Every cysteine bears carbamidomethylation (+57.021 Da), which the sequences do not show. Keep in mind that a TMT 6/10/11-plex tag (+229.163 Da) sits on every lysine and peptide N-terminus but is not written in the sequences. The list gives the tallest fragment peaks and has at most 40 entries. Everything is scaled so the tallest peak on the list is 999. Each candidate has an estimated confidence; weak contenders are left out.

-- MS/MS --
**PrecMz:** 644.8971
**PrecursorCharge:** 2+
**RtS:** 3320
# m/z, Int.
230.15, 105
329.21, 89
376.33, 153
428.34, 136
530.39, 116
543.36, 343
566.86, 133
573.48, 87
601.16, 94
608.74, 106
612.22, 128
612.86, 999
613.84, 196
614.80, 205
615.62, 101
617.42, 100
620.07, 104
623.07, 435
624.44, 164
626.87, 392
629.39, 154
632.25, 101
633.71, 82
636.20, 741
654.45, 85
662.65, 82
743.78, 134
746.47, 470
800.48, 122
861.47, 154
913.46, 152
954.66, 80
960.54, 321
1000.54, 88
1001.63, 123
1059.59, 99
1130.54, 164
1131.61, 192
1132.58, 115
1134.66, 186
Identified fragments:
376.33	y1
617.42	y3
746.47	y4
861.47	y5
960.54	y6
329.21	b1
428.34	b2
543.36	b3
800.48	b5
913.46	b6
654.45	b4-H2O
636.20	precursor-H2O 2+
Peptide call: VVDEQLK
Reliability: confident
Alternatives: n/a
Modified residues: only the fixed ones; Theoretical neutral mass: 1287.7804 Da; Error: -0.6 ppm; Matched intensity: 37%; Cleavages seen: 6 of 6; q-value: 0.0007; Protein match: F-actin-uncapping protein LRRC16A (CARMIL1, Q5VZK9); Location: 770-776; Residues whose order the peaks leave open: none

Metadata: The sample is from Homo sapiens. Sample conditions: fraction: 18. Proteolysis: trypsin. The peptide ions were fragmented by CID; the mass spectrometer was Orbitrap Fusion Lumos. Fragment m/z values are accurate only to about 0.5.